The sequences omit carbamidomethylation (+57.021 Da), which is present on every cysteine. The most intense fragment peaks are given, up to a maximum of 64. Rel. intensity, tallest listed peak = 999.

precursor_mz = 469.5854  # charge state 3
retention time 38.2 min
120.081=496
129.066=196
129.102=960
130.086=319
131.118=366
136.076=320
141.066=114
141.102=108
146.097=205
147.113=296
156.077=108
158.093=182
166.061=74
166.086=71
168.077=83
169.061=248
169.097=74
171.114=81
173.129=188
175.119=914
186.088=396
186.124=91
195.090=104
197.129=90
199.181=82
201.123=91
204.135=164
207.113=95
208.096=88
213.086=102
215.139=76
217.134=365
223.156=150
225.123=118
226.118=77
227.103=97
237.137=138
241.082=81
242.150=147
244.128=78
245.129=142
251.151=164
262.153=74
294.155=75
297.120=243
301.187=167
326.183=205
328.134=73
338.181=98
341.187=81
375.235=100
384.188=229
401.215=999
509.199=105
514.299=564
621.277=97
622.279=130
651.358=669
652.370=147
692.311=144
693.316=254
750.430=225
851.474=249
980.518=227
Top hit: IQGQETVHLPER - secure
Modified residues: none; Elemental formula: C60H99N19O20; Precursor error: +2.1 ppm; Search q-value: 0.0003; Species: Treponema denticola; Precursor neutral mass: 1405.734 Da
Assigned peaks: y1 175.119 | y3 401.215 | y4 514.299 | y5 651.358 | y5^2 326.183 | y6 750.430 | y7 851.474 | y8 980.518 | b2 242.150 | y1-NH3 158.093 | y3-NH3 384.188 | b2-NH3 225.123 | internal TVH 338.181

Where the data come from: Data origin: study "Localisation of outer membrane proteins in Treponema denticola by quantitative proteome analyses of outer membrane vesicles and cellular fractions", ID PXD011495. Sample: Treponema denticola ATCC 35405. The digest was prepared with trypsin. MS/MS on Q Exactive, fragmentation by HCD.